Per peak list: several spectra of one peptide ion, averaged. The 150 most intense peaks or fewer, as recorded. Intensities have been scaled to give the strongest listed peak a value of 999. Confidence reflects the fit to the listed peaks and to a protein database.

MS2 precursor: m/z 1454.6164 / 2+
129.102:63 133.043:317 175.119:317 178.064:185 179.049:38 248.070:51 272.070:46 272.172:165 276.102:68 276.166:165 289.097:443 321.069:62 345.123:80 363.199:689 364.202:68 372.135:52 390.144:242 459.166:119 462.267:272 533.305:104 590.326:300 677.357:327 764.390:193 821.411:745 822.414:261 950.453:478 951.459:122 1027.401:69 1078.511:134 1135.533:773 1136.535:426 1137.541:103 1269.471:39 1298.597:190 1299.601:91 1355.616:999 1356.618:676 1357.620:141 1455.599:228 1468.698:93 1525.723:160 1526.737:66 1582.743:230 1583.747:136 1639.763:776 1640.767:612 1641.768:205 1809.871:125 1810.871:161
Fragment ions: y(14) (1355.616) | y(18) (1639.763) | y(12) (1135.533) | y(9) (821.411) | y(3) (363.199) | y(14) 13C (1356.618) | y(18) 13C (1640.767) | y(10) (950.453) | b(2) (289.097) | y(12) 13C (1136.535) | y(7) (677.357) | a(1) (133.043) | y(1) (175.119) | y(6) (590.326) | y(4) (462.267) | y(9) 13C (822.414) | b(3) (390.144) | y(17) (1582.743) | y(18) 13C2 (1641.768) | y(8) (764.390) | y(13) (1298.597) | y(2) (276.166) | y(20) 13C (1810.871) | y(16) (1525.723) | y(14) 13C2 (1357.620) | y(17) 13C (1583.747) | y(11) (1078.511) | y(20) (1809.871) | y(10) 13C (951.459) | b(4)-H2O (459.166) | y(5) (533.305) | y(12) 13C2 (1137.541) | y(15) (1468.698) | y(13) 13C (1299.601) | y(3) 13C (364.202) | y(16) 13C (1526.737) | b(3)-H2O (372.135) | internal-SC(cam) (248.070) | b(2)-NH3 (272.070) | b(12) (1269.471)
Candidates, best first:
- C(cam)QTSSC(cam)GTGC(cam)GIGGGIGYGQEGSSGAVSTR, confident
Formula: C112H182N38O47S3 | Monoisotopic mass: 2907.2182 Da | Taxon: Homo sapiens | Order taken from the database: C1-Q2, S4-C10, G11-I12

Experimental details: The sample derives from Homo sapiens. Spectra were acquired by HCD fragmentation.